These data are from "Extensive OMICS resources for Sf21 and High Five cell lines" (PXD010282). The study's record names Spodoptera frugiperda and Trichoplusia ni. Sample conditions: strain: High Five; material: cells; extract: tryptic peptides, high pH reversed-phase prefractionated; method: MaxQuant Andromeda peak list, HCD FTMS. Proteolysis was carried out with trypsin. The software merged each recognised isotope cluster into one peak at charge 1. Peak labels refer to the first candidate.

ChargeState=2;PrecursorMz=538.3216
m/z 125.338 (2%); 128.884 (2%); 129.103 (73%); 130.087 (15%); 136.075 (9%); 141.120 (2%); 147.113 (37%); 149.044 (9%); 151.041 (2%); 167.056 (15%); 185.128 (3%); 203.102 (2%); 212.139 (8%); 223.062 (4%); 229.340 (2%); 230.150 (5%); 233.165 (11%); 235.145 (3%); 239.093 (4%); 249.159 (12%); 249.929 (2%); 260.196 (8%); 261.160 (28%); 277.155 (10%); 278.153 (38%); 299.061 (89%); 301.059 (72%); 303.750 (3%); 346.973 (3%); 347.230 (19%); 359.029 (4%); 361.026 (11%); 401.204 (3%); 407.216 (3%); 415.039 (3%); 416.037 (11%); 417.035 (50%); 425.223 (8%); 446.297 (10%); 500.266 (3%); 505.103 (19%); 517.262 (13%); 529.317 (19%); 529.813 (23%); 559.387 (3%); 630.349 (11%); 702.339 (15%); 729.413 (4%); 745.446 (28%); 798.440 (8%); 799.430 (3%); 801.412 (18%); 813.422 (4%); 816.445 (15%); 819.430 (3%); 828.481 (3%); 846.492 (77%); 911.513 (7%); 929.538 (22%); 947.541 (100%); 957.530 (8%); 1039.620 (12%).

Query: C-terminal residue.
Lysine (K).

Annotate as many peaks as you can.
{"y(1)": 147.113, "y(2)": 260.196, "y(3)": 347.230, "y(4)": 446.297, "y(5)": 559.387, "y(7)": 745.446, "y(8)": 846.492, "y(9)": 947.541, "b(2)": 230.150, "b(5)": 517.262, "b(6)": 630.349, "b(7)": 729.413, "b(8)": 816.445, "b(9)": 929.538, "y(1)-18": 129.103, "y(1)-17": 130.087, "y(8)-18": 828.481, "b(2)-18": 212.139, "b(8)-18": 798.440, "b(9)-18": 911.513, "parent-18^2": 529.317, "parent-17^2": 529.813, "int(TT)": 203.102, "int(TGEI)": 401.204}

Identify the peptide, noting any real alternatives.
KTTGEIVSIK (high, 99%)

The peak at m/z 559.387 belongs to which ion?
It is y(5) at m/z 559.387: the last 5 residues (IVSIK), charge 1+.

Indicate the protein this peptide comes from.
60S ribosomal protein L18a (LOC113498267, A0A7E5W0B5, Trichoplusia ni), residues 56 to 65.

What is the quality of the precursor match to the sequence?
The calculated m/z comes out at 538.3215, for an error of +0.2 ppm.

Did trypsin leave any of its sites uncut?
The chain stayed uncut after K1, which makes 1.